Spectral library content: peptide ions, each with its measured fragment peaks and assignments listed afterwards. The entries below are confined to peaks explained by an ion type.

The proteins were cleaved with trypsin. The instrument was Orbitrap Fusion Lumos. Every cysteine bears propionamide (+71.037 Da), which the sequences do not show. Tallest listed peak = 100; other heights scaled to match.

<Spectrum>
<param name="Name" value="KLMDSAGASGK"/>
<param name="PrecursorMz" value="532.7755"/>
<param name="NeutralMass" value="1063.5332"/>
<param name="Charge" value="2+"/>
<mz_array>129.102 130.086 147.113 186.124 204.135 214.191 224.176 225.160 242.187 245.132 273.159 291.167 355.218 362.204 373.229 419.226 472.252 488.254 490.263 523.770 524.265 559.285 577.296 674.310 692.323 774.387 805.359 823.363 861.413 918.435 936.447</mz_array>
<intensity_array>100 5 9 5 13 4 7 6 8 2 2 25 4 7 6 16 6 6 72 4 13 2 26 2 32 5 6 92 3 6 54</intensity_array>
<annotation>"y1-H2O" "y1-NH3" "y1" "y2-H2O" "y2" "a2" "b2-H2O" "b2-NH3" "b2" "LM internal" "y3-H2O" "y3" "b3-H2O" "y4" "b3" "y5" "y6-H2O" "b4" "y6" "parent-H2O^2+" "parent-NH3^2+" "y7-H2O" "y7" "y8-H2O" "y8" "b8" "y9-H2O" "y9" "b9" "b10" "y10"</annotation>
</Spectrum>
ID confidence: confident

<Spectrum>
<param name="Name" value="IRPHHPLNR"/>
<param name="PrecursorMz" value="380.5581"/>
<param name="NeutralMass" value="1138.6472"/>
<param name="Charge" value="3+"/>
<mz_array>158.092 175.119 250.153 253.166 270.193 272.136 289.162 318.685 325.189 385.219 402.247 476.310 482.273 499.300 504.305 613.369 636.362 641.368</mz_array>
<intensity_array>8 32 17 30 13 13 13 4 6 6 36 44 14 100 70 16 4 6</intensity_array>
<annotation>"y1-NH3" "y1" "y4^2+" "b2-NH3" "b2" "y2-NH3" "y2" "y5^2+" "PLN internal" "y3-NH3" "y3" "a4" "y4-NH3" "y4" "b4" "a5" "y5" "b5"</annotation>
</Spectrum>
ID confidence: confident

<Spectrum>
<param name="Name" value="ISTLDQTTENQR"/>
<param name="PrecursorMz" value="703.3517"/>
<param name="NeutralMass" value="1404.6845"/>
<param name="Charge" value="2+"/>
<mz_array>171.077 173.128 175.119 183.113 187.144 189.087 197.129 201.124 215.139 229.119 244.094 284.161 286.152 302.172 312.157 330.168 357.178 397.248 400.197 417.217 429.707 530.283 546.264 629.300 647.312 730.347 748.361 858.408 859.394 876.419 973.435 974.421 991.446 1104.529 1205.576 1275.592 1292.612</mz_array>
<intensity_array>2 8 7 7 23 5 5 11 8 4 4 47 2 9 4 8 3 3 3 13 3 3 13 3 32 3 55 6 14 47 7 12 100 28 23 4 20</intensity_array>
<annotation>"ST-H2O internal" "a2" "y1" "b2-H2O" "TL-CO internal" "ST internal" "TL-H2O internal" "b2" "TL internal" "LD internal" "DQ internal" "b3-H2O" "y2-NH3" "b3" "TLD-H2O internal" "TLD internal" "LDQ internal" "b4-H2O" "y3-NH3" "y3" "y7-H2O^2+" "b5" "y4" "y5-H2O" "y5" "y6-H2O" "y6" "y7-H2O" "y7-NH3" "y7" "y8-H2O" "y8-NH3" "y8" "y9" "y10" "y11-NH3" "y11"</annotation>
</Spectrum>
ID confidence: confident

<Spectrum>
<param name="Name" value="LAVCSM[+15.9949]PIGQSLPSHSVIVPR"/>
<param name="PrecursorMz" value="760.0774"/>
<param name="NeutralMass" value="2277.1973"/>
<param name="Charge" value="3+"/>
<mz_array>157.134 185.129 272.172 284.201 396.225 496.289 670.428 688.884 793.954 807.491 867.459 991.567 1104.642 1191.679</mz_array>
<intensity_array>14 47 28 15 13 21 21 25 100 15 17 74 16 16</intensity_array>
<annotation>"a2" "b2" "y2" "b3" "PIGQ internal" "y9^2+" "y6" "y13^2+" "y15^2+" "y7" "y16^2+" "y9" "y10" "y11"</annotation>
</Spectrum>
ID confidence: confident

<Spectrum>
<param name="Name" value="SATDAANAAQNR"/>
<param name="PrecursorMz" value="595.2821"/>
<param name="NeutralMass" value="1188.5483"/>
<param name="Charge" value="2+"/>
<mz_array>131.082 159.077 288.120 357.142 375.154 417.221 428.180 488.260 559.298 673.342 744.380 815.417 930.444 1031.491</mz_array>
<intensity_array>35 40 19 15 13 17 17 52 46 99 100 63 57 25</intensity_array>
<annotation>"a2" "b2" "ATD internal" "b4-H2O" "b4" "y3" "b5-H2O" "y4" "y5" "y6" "y7" "y8" "y9" "y10"</annotation>
</Spectrum>
ID confidence: confident